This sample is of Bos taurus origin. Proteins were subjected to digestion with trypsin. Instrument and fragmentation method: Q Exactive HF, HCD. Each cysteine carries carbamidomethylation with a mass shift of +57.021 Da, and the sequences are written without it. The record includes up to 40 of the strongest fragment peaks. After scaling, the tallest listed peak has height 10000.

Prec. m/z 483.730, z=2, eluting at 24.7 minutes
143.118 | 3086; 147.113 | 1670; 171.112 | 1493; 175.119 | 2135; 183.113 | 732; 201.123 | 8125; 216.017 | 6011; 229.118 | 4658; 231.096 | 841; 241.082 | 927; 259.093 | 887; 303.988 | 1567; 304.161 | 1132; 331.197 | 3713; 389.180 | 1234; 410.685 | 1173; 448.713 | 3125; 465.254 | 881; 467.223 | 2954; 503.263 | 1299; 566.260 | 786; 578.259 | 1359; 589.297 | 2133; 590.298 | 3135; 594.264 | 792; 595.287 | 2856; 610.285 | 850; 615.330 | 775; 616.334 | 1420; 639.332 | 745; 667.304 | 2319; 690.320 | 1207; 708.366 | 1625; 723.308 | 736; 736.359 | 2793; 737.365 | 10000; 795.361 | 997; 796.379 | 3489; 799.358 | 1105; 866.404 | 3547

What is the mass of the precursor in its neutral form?
The m/z less the proton mass (1.00728), all multiplied by 2, is 965.445 Da.

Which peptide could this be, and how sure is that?
1. EEIQYER	99%

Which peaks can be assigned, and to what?
y1 (175.119), a2 (231.096), b2-H2O (241.082), b2 (259.093), y2 (304.161), y3 (467.223), y4-NH3 (578.259), y4 (595.287), y5 (708.366)

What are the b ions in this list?
b2.